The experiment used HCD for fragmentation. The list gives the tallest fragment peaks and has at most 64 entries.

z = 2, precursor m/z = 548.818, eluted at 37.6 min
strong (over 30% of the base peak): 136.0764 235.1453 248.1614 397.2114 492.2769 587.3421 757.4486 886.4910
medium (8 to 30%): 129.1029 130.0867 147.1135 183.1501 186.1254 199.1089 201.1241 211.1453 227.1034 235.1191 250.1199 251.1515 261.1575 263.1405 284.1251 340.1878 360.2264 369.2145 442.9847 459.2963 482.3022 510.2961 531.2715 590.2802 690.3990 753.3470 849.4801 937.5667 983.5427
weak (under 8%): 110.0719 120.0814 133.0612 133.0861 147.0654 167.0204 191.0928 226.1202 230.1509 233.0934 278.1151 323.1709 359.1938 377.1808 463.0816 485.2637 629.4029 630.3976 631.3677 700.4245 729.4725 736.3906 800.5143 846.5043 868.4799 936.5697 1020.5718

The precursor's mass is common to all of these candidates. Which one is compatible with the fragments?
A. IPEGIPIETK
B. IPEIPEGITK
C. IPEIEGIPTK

Candidate A: IPEGIPIETK. Matched fragment ions of the b and y series: 13 for A, 10 for B and 9 for C.

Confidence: 0.99
Fragment assignments:
129.1029 → y1-H2O
130.0867 → y1-NH3
147.1135 → y1
183.1501 → a2
199.1089 → internal-PE-CO
211.1453 → b2
227.1034 → internal-PE
230.1509 → y2-H2O
248.1614 → y2
284.1251 → internal-PEG
340.1878 → b3
359.1938 → y3-H2O
369.2145 → a4
397.2114 → b4
482.3022 → a5
492.2769 → y9^2
510.2961 → b5
587.3421 → y5
700.4245 → y6
757.4486 → y7
849.4801 → b8
868.4799 → y8-H2O
886.4910 → y8
983.5427 → y9